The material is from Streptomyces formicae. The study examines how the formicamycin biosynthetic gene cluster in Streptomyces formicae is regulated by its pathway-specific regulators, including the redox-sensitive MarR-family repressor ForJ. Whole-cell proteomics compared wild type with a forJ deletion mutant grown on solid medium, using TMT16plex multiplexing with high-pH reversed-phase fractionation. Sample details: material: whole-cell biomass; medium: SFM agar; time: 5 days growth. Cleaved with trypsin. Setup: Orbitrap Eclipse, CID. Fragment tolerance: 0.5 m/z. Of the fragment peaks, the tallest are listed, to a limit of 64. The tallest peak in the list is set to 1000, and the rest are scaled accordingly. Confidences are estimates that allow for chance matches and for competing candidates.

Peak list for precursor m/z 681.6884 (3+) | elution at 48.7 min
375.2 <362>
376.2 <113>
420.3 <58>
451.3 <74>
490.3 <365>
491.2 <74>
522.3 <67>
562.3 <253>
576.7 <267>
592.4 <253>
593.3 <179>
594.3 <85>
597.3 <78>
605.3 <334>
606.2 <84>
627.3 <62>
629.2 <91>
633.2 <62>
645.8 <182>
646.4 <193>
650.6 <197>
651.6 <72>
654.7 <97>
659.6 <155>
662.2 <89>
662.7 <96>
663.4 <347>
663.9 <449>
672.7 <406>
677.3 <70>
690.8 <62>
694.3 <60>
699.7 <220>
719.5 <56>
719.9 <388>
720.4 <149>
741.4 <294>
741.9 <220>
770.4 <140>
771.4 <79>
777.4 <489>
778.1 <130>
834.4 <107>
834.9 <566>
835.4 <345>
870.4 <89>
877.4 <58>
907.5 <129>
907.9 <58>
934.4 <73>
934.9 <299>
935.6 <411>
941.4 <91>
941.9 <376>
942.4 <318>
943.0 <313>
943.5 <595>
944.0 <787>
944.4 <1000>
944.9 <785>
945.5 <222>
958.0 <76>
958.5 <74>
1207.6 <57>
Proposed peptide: [+304.2071]-AADDLTK[+304.2071]DDDAER - very high
Modifications: a TMTpro tag on the N-terminus and a TMTpro tag on K7; Calculated monoisotopic mass: 2042.0413 Da; Intensity explained: 28%; Bonds covered: 11 of 12; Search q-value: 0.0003; Protein match: Putative secreted protein (KY5_6592c, A0A291QIJ2)
What each peak is: 375.2 y3 +AER, 490.3 y4 +D, 605.3 y5 +D, 576.7 y7^2 +K[+304.2071]D, 627.3 y8^2 +T, 741.4 y10^2 +DL, 834.4 y12^2 +AD, 562.3 b3 +[+304.2071]-AAD, 677.3 b4 +D, 662.7 b7^2 +LTK[+304.2071], 719.9 b8^2 +D, 777.4 b9^2 +D, 835.4 b10^2 +D, 870.4 b11^2 +A, 934.9 b12^2 +E, 491.2 y4 M+1, 606.2 y5 M+1